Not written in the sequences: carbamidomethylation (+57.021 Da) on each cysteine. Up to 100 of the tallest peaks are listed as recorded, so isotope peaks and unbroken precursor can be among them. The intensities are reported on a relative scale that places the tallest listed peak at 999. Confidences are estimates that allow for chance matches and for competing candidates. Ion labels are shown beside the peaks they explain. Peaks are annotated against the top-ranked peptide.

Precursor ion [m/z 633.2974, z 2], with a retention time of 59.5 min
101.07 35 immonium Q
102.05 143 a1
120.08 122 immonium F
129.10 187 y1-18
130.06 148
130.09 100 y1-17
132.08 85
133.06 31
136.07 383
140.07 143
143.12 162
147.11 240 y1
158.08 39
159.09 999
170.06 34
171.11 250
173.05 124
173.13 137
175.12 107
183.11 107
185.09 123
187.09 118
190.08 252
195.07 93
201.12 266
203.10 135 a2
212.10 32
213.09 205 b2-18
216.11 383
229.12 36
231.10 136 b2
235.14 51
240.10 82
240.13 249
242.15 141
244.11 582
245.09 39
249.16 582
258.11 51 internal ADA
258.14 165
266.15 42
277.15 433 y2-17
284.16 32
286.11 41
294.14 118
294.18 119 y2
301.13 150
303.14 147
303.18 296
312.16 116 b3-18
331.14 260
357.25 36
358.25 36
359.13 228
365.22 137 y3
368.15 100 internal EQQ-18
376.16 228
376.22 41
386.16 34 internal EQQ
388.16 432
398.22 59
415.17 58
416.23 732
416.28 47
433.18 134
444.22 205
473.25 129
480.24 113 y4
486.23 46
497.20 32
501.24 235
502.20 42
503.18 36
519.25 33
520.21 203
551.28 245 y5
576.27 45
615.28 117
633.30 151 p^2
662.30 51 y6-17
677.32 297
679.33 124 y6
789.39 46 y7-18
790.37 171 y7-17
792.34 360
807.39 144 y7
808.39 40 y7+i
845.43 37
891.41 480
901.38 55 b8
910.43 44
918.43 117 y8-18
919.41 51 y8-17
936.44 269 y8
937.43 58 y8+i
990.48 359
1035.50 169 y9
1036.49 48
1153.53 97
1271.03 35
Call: ETVEQQADAFK
Posterior probability: 90%
PTMs: none; Formula: C54H84N14O21; Calculated mass: 1264.5935 Da; Mass error: -10.5 ppm; Protein match: Dynamin-like GTPase OPA1, mitochondrial (MEDL_40727, A0A8S3TBF0); Order not shown by the fragments: E1-T2

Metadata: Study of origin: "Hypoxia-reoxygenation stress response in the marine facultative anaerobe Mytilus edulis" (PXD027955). The sample comes from Mytilus edulis. The sample: material: digestive gland mitochondria; extract: phosphoprotein enrichment; treatment: normoxic control. Peptides were produced with trypsin as the protease. Tandem mass spectra were obtained on Q Exactive.